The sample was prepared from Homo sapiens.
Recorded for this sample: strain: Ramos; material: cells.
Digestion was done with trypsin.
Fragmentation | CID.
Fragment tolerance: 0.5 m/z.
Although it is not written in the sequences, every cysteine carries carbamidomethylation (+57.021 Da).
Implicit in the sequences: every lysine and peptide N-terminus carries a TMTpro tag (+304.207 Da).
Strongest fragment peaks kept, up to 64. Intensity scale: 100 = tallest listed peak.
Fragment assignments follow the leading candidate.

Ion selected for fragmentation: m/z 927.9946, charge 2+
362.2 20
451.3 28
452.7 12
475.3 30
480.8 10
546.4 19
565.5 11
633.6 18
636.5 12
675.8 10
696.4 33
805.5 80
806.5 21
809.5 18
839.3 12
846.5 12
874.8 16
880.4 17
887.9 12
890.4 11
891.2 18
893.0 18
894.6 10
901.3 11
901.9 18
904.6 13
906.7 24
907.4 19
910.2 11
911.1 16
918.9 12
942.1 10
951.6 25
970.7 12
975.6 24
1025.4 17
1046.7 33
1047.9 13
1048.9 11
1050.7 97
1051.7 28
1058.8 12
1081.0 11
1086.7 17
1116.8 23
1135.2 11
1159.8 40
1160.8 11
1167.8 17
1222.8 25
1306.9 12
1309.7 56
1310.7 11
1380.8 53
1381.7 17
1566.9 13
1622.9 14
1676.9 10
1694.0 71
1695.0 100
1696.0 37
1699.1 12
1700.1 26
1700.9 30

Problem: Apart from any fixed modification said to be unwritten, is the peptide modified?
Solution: No, nothing to report.

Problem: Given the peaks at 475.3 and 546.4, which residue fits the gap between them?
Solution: The separation is 71.1, consistent with alanine (A) at residue mass 71.0.

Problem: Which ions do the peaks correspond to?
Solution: b1 at 362.2, b2 at 475.3, b3 at 546.4, b4 at 633.6, y5 at 696.4, b6 at 805.5, b6 iso1 at 806.5, y6 at 809.5, y7 at 880.4, b7 at 904.6, p-H2O++ at 918.9, y8 at 951.6, b8 at 975.6, b9 at 1046.7, y9 at 1050.7, y9 iso1 at 1051.7, b10 at 1159.8, b10 iso1 at 1160.8, y11 at 1222.8, b11 at 1306.9, y12 at 1309.7, y12 iso1 at 1310.7, y13 at 1380.8, y13 iso1 at 1381.7, b13 at 1566.9

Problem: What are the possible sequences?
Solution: GLASGDVAAIFMENR - 0.99

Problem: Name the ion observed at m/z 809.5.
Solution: m/z 809.5 is identified as y6, representing the last 6 residues (IFMENR), charge 1+.

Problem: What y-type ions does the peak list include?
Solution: y5, y6, y7, y8, y9, y11, y12 and y13.